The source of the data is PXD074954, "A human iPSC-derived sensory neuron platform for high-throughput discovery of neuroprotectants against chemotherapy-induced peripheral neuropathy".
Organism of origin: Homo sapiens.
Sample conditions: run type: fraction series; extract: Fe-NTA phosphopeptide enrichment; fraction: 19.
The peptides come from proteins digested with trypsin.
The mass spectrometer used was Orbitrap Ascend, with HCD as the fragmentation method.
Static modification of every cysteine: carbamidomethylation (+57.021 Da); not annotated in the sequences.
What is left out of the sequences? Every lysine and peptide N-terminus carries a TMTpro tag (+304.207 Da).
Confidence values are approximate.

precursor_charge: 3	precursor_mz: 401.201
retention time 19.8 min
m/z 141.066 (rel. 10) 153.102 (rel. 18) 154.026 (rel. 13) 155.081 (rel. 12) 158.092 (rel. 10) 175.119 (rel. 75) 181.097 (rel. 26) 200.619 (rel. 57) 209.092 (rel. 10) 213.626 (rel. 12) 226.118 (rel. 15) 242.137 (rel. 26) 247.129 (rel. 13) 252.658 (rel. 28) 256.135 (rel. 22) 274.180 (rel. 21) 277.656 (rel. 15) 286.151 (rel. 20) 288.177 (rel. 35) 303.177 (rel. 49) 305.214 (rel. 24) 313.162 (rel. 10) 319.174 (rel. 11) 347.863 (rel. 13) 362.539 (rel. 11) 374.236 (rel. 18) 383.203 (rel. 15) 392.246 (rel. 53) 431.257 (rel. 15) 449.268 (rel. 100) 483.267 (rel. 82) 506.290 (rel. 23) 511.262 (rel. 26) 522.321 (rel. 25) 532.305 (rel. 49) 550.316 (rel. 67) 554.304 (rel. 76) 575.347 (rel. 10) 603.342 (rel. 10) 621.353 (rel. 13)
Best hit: SGTAT[+79.9663]PQR
Confidence in the match: 99%
Mods: phosphorylation on T5
Bond coverage: 7 of 7
Protein's organism: Homo sapiens
Precursor neutral mass: 1200.581 Da
Residues the ladder does not order: none
Identified fragments:
y1: 175.119
y2: 303.177
y3++: 200.619
b1: 392.246
b2: 449.268
b3: 550.316
b4: 621.353
y1-NH3: 158.092
y2-NH3: 286.151
y3-NH3: 383.203
y4-H3PO4: 483.267
y4-H3PO4++: 242.137
y5-H3PO4: 554.304
y5-H3PO4++: 277.656
b2-H2O: 431.257
b3-H2O: 532.305
b4-H2O: 603.342
a3: 522.321
internal-PQ: 226.118
cleaved tag: 305.214